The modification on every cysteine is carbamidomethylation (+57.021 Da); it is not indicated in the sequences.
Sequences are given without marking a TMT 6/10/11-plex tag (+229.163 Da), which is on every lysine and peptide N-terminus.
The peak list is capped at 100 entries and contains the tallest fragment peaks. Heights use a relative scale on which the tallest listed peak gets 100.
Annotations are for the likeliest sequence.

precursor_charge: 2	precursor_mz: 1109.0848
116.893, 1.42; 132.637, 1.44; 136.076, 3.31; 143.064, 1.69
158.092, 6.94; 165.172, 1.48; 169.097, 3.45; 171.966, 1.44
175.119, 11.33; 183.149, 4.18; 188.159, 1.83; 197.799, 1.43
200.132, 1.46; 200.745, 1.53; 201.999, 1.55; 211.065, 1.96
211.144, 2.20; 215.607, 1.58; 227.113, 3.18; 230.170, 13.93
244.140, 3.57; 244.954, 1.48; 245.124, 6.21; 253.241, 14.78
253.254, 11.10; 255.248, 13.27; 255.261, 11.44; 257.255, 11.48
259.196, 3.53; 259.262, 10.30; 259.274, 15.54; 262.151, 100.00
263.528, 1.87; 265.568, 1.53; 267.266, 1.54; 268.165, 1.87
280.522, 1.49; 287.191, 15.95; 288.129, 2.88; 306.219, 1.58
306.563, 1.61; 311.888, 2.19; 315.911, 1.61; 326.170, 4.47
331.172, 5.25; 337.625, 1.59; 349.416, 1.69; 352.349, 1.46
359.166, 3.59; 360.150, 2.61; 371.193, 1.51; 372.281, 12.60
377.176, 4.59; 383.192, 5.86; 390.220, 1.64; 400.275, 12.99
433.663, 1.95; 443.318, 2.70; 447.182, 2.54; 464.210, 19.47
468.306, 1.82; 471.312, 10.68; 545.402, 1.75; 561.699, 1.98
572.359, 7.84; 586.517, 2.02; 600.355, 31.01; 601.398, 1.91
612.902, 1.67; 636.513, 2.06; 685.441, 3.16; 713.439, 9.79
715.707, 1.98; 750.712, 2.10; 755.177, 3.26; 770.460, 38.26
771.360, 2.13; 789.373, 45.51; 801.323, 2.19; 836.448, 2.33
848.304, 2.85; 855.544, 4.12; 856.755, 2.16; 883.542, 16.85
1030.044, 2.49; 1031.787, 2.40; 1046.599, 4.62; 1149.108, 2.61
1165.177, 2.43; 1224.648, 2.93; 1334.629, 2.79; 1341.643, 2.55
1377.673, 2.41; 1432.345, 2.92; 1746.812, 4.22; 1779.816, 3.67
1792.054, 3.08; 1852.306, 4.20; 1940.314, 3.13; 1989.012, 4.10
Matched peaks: y1 (175.119) | y2 (262.151) | y3 (377.176) | y4 (464.210) | y7 (789.373) | y12 (1334.629) | b1 (287.191) | b2 (400.275) | b3 (471.312) | b4 (600.355) | b5 (713.439) | b6 (770.460) | b7 (883.542) | b8 (1046.599) | y1-NH3 (158.092) | y2-H2O (244.140) | y2-NH3 (245.124) | y3-H2O (359.166) | y3-NH3 (360.150) | y4-NH3 (447.182) | y7-H2O (771.360) | a1 (259.196) | a2 (372.281) | a3 (443.318) | a4 (572.359) | a5 (685.441) | a7 (855.544) | internal-PA (169.097) | internal-PL-CO (183.149) | internal-PL (211.144) | internal-PAV (268.165) | internal-DPL (326.170) | internal-AELG (371.193) | internal-PAVD (383.192) | imm(Y) (136.076) | intact tag (230.170)
Hits:
#1 GIAELGIYPAVDPLDSN(+0.98)SR	99%
Mods: deamidation on N17
Elemental formula: C95[13C]4H158N23[15N]O33
Monoisotopic mass: 2216.1528 Da
Bond coverage: 13 of 18
Stretches of unproven order: P9-D12, P13-D15

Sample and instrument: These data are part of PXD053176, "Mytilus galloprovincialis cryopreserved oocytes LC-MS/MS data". Source species: Mytilus galloprovincialis. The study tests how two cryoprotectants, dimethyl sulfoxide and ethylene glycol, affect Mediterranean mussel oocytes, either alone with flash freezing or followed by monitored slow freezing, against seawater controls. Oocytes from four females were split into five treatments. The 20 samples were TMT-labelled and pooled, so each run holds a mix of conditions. Sample details: material: oocytes; multiplexed conditions: seawater control, DMSO 1.5 M, ethylene glycol 1.5 M, each cryoprotectant with flash freezing or monitored slow freezing; fraction: 4. For digestion, trypsin was used. Analysis was carried out on LTQ Orbitrap Elite.